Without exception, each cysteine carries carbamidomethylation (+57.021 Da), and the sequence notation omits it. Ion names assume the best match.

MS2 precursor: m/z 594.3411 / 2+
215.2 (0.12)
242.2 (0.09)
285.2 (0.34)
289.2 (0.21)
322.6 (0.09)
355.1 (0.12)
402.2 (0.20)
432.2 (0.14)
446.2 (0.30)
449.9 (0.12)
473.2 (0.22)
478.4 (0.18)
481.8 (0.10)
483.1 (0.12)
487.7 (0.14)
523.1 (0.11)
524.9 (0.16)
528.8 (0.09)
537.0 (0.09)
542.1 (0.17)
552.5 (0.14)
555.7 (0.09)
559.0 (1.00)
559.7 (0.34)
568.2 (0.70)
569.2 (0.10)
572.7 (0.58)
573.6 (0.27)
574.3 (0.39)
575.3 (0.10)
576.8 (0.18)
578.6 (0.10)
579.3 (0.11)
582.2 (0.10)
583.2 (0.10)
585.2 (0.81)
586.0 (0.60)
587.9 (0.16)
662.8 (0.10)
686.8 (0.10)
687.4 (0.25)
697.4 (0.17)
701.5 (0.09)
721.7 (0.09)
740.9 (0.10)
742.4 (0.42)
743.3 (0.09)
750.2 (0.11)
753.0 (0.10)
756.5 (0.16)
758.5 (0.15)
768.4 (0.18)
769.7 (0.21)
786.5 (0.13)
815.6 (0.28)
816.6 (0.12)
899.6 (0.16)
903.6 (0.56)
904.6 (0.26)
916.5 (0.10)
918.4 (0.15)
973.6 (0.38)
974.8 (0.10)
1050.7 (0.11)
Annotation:
289.2,y3
402.2,y4
473.2,y5
574.3,y6
687.4,y7
758.5,y8
815.6,y9
916.5,y10
973.6,y11
215.2,b2
786.5,b9
899.6,b10
355.1,b4-H2O
697.4,b8-H2O
768.4,b9-H2O
585.2,prec-H2O^2
575.3,y6+i
816.6,y9+i
974.8,y11+i
Sequence: ITGTGALTAIGGR
Conf.: very high
PTMs: none | Elemental formula: C50H90N16O17 | Calculated monoisotopic mass: 1186.6670 Da | Precursor mass error: +0.6 ppm | Matched intensity: 31% | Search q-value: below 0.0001 | Observed mass: 1186.668 Da | Residues whose order the peaks leave open: I1-T2, G11-R13

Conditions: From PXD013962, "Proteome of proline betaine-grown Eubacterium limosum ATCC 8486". The origin of the sample is Eubacterium limosum. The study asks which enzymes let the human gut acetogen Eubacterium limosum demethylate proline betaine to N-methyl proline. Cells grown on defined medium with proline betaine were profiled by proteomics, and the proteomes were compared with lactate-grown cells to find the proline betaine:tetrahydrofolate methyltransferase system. The sample: strain: ATCC 8486; material: cells; medium: defined medium with 50 mM proline betaine; treatment: growth substrate proline betaine. The peptides come from proteins digested with trypsin. MS used: Orbitrap Fusion. Fragment tolerance: 0.5 m/z.